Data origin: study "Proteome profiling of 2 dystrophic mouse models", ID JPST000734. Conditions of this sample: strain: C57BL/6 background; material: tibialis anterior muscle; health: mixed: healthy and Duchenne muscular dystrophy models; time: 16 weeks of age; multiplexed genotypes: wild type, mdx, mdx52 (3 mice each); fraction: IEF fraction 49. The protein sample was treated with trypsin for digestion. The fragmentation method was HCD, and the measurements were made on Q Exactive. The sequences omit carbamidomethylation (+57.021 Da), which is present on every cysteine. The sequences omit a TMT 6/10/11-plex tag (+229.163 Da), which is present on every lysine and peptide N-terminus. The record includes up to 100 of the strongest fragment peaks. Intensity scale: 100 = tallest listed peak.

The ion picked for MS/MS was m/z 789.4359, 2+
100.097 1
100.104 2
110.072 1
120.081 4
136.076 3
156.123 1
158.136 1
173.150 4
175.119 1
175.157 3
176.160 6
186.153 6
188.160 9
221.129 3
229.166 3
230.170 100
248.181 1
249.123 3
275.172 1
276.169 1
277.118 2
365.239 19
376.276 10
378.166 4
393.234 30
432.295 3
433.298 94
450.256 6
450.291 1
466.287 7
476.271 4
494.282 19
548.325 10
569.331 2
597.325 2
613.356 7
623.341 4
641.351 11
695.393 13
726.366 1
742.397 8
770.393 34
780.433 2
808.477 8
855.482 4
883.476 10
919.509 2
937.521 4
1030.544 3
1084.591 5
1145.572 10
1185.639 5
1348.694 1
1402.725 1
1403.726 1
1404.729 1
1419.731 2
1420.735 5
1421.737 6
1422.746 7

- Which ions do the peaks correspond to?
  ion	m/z
immonium F	120.08
immonium Y	136.08
internal TF-28	221.13
intact tag	230.17
internal TF	249.12
internal FE	277.12
a1	365.24
y1	376.28
internal TFE	378.17
b1	393.23
y2	433.30
a2	466.29
b2-18	476.27
b2	494.28
y3	548.33
a3	613.36
b3-18	623.34
b3	641.35
y4	695.39
a4	742.40
b4	770.39
p-18^2	780.43
y5	808.48
a5	855.48
b5	883.48
y6-18	919.51
y6	937.52
b6	1030.54
y7	1084.59
b7	1145.57
y8	1185.64

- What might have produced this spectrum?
  YTFEIFDGK
Est. probability: 0.99

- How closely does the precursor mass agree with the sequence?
  The m/z should be 789.4344 in theory, so the error is +1.9 ppm.

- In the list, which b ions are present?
  b1, b2, b3, b4, b5, b6 and b7.

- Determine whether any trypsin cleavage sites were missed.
  No, none.